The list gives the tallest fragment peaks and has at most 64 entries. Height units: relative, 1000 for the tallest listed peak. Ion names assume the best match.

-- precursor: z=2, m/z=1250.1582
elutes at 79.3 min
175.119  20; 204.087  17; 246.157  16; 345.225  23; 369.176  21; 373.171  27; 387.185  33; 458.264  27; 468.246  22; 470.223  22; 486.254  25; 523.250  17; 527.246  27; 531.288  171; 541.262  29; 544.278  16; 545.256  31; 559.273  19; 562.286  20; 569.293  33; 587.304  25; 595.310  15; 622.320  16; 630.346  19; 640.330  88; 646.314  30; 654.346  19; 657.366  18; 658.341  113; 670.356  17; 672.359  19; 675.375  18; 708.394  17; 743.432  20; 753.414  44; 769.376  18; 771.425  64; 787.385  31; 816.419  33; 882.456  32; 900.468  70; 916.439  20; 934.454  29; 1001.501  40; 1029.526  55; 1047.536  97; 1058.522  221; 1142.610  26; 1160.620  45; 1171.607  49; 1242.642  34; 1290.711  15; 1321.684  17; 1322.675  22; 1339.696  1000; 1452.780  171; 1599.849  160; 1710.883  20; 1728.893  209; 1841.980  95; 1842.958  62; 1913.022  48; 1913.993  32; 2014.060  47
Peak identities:
* 175.119 = y1
* 246.157 = y2
* 345.225 = y3
* 531.288 = y5
* 646.314 = y6
* 816.419 = y8
* 1001.501 = y10
* 1058.522 = y11
* 1171.607 = y12
* 1242.642 = y13
* 1339.696 = y14
* 670.356 = y14^2
* 1452.780 = y15
* 1599.849 = y16
* 1728.893 = y17
* 1841.980 = y18
* 1913.022 = y19
* 2014.060 = y20
* 387.185 = b4
* 486.254 = b5
* 587.304 = b6
* 658.341 = b7
* 771.425 = b8
* 900.468 = b9
* 1047.536 = b10
* 1160.620 = b11
* 1321.684 = y14-H2O
* 1322.675 = y14-NH3
* 1710.883 = y17-H2O
* 369.176 = b4-H2O
* 468.246 = b5-H2O
* 569.293 = b6-H2O
* 640.330 = b7-H2O
* 753.414 = b8-H2O
* 882.456 = b9-H2O
* 1029.526 = b10-H2O
* 1142.610 = b11-H2O
* 458.264 = a5
* 630.346 = a7
* 743.432 = a8
* 373.171 = internal GSEV
Best candidate: LGSEVTAIEFLPAIGGQGIDGEVAR, 0.99
Molecular formula: C110H179N29O37 | Monoisotopic mass: 2498.3017 Da | Precursor mass error: +0.1 ppm | Cleavages seen: 18 of 24 | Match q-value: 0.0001 | Protein match: Dihydrolipoyl dehydrogenase (PSYICH_LOCUS2886, A0A9P0G820) | Stretches of unproven order: L1-E4, G16-Q17, G18-I19, G21-E22

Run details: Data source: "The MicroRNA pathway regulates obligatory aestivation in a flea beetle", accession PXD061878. In terms of species, the sample is from Psylliodes chrysocephalus. Sample conditions: material: whole body, adult females (pool of 4). The digest was prepared with trypsin. The measurements used Q Exactive as the mass spectrometer and HCD for fragmentation.